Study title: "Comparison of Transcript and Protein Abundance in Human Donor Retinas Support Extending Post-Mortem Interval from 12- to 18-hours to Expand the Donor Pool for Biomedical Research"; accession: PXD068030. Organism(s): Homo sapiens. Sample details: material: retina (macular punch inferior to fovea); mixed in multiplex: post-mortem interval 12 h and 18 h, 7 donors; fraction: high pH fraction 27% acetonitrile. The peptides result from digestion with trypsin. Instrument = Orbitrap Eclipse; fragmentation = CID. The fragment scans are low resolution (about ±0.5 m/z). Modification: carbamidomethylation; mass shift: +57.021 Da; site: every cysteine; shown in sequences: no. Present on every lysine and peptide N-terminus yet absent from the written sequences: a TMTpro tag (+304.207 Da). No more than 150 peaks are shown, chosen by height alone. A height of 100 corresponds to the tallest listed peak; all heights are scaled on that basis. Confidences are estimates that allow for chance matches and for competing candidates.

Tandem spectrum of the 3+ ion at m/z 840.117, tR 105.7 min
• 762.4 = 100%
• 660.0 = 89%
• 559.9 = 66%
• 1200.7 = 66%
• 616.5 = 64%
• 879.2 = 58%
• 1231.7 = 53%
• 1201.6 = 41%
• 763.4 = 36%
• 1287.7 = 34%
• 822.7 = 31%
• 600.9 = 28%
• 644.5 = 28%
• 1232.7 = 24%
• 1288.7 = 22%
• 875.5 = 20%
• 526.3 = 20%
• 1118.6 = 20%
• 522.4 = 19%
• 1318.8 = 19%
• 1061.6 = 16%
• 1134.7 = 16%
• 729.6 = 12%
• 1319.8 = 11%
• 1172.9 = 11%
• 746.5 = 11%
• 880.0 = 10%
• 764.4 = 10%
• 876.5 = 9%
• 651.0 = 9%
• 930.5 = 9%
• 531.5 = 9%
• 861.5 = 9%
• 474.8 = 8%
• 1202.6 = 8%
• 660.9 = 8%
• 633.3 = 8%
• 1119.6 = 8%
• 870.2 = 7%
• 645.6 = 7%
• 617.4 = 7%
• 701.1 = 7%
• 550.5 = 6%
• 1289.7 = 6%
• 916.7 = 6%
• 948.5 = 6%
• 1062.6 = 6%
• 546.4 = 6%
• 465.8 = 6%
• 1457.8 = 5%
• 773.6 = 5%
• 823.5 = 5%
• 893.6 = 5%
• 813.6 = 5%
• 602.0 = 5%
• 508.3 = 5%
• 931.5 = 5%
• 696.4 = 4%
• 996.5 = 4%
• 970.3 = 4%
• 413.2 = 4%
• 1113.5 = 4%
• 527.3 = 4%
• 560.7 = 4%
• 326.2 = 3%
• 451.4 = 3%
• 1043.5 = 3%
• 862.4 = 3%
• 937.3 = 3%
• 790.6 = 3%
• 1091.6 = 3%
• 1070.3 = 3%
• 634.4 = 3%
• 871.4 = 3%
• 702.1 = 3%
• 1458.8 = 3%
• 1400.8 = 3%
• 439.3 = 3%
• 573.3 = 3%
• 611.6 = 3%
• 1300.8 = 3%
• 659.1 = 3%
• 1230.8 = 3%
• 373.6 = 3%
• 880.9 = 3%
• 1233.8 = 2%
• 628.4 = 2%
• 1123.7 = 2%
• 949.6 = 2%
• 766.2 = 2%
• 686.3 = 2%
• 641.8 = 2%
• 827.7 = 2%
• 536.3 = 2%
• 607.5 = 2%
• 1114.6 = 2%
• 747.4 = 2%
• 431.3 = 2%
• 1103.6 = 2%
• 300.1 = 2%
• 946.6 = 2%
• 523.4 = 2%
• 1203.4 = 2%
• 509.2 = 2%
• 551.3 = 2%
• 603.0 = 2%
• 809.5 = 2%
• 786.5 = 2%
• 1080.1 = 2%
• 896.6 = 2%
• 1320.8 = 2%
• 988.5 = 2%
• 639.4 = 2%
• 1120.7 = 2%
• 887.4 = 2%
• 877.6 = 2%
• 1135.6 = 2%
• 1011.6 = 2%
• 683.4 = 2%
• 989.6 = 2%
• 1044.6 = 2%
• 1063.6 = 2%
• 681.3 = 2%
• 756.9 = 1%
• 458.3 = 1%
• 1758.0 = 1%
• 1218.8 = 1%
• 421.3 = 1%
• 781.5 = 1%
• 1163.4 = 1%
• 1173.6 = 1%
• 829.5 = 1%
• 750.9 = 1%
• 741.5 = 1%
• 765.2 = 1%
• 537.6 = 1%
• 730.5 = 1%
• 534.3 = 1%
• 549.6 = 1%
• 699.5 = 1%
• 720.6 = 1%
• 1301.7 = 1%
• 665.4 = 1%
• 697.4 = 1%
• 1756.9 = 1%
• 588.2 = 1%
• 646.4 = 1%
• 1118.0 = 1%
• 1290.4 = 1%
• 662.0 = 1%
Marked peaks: y4 = 536.3; y6 = 762.4; y7 = 875.5; y9 = 1103.6; y10 = 1200.7; y10^2 = 600.9; y11 = 1287.7; y11^2 = 644.5; y12 = 1400.8; y12^2 = 701.1; y13 = 1457.8; y13^2 = 729.6; b3 = 633.3; b4 = 746.5; b5 = 861.5; b6 = 948.5; b6^2 = 474.8; b7 = 1061.6; b7^2 = 531.5; b8 = 1118.6; b8^2 = 559.9; b9 = 1231.7; b9^2 = 616.5; b10 = 1318.8; b10^2 = 660.0; b13^2 = 822.7; b14^2 = 879.2; b19^2 = 1172.9; b6-18 = 930.5; b10-18^2 = 651.0; b3 iso1 = 634.4; b4 iso1 = 747.4; y6 iso1 = 763.4; b5 iso1 = 862.4; y7 iso1 = 876.5; b6 iso1 = 949.6; b7 iso1 = 1062.6; b8 iso1 = 1119.6; y10 iso1 = 1201.6; b9 iso1 = 1232.7; y11 iso1 = 1288.7; b10 iso1 = 1319.8; y13 iso1 = 1458.8
Best match: NDVLDSLGISPDLLPEDFVR (0.99)
Modified residues: only the fixed ones | Molecular formula: C106[13C]7H181N25[15N]2O37 | Intensity explained: 73% | Backbone bonds with an ion: 13 of 19 | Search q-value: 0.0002 | From protein: SUMO-activating enzyme subunit 1 (SAE1, Q9UBE0) | Protein's organism: Homo sapiens | Neutral mass: 2517.329 Da